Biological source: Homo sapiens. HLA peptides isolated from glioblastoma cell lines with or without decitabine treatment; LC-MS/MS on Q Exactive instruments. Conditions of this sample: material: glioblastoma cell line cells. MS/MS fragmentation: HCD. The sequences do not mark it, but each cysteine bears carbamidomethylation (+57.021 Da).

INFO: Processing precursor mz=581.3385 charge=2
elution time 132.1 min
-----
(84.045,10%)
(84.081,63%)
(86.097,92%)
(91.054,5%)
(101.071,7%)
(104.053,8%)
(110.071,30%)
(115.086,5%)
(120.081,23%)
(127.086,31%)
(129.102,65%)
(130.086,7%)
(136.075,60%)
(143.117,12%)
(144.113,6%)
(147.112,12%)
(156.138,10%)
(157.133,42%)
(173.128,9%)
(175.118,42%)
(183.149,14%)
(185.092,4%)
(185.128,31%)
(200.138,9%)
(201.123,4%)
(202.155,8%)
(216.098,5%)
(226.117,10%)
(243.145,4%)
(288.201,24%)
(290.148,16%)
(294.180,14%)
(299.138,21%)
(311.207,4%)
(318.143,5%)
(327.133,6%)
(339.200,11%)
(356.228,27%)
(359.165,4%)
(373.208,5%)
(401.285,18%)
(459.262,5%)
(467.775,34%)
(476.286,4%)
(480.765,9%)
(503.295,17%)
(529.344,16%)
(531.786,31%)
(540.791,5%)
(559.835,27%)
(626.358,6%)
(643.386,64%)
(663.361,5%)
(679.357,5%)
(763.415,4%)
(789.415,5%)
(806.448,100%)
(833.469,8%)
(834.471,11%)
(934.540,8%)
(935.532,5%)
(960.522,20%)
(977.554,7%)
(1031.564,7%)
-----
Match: [+43.0058]-LAKYNQLLR
Match probability: 0.99
Molecular formula: C52H88N16O14; Theoretical neutral mass: 1160.6666 Da; Precursor mass error: -3.6 ppm; Explained intensity: 57%; Cleavages seen: 8 of 8; Protein match: Alpha-enolase (ENO1, P06733); Species: Homo sapiens; Precursor neutral mass: 1160.662 Da; Residues whose order the peaks leave open: none
What each peak is: {"imm Q-NH3": 84.045, "imm K-NH3": 84.081, "imm L/I": 86.097, "imm Q": 101.071, "a1": 129.102, "imm Y": 136.075, "y1": 175.118, "a2": 200.138, "y2": 288.201, "b3-NH3": 339.200, "b3": 356.228, "y3": 401.285, "y7-NH3++": 459.262, "y7++": 467.775, "y8++": 503.295, "y4": 529.344, "y5-NH3": 626.358, "y5": 643.386, "y6-NH3": 789.415, "y6": 806.448, "y7": 934.540}